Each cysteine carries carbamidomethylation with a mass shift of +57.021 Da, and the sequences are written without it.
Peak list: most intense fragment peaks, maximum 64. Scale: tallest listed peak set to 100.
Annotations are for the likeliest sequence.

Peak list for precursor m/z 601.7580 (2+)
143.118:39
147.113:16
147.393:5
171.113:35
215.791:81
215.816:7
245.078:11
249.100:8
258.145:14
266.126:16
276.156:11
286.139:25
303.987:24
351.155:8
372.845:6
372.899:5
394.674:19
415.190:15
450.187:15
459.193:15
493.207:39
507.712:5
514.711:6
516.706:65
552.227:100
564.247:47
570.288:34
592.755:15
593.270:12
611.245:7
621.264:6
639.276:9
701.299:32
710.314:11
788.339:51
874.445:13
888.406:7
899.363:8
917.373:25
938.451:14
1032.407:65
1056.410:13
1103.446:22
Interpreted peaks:
| m/z | ion |
|---|---|
| 147.113 | y1 |
| 276.156 | y2 |
| 493.207 | y4 |
| 564.247 | y5 |
| 701.299 | y6 |
| 351.155 | y6^2 |
| 788.339 | y7 |
| 394.674 | y7^2 |
| 917.373 | y8 |
| 459.193 | y8^2 |
| 1032.407 | y9 |
| 516.706 | y9^2 |
| 1103.446 | y10 |
| 552.227 | y10^2 |
| 171.113 | b2 |
| 286.139 | b3 |
| 639.276 | b6 |
| 710.314 | b7 |
| 1056.410 | b10 |
| 899.363 | y8-H2O |
| 450.187 | y8-H2O^2 |
| 621.264 | b6-H2O |
| 143.118 | a2 |
| 258.145 | a3 |
| 592.755 | precursor-H2O^2 |
| 245.078 | internal-DE |
| 266.126 | internal-HAG |
Top hit: VADESHAGCEK (99%)
PTMs: only the fixed ones; Chemical formula: C47H75N15O20S; Calculated monoisotopic mass: 1201.5034 Da; Mass error: -1.6 ppm; Source protein: Albumin (ALB, P02769); Termini: one end was not made by the enzyme

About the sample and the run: Taxon: Bos taurus. Digest: trypsin. Recorded with HCD fragmentation (instrument: Q Exactive).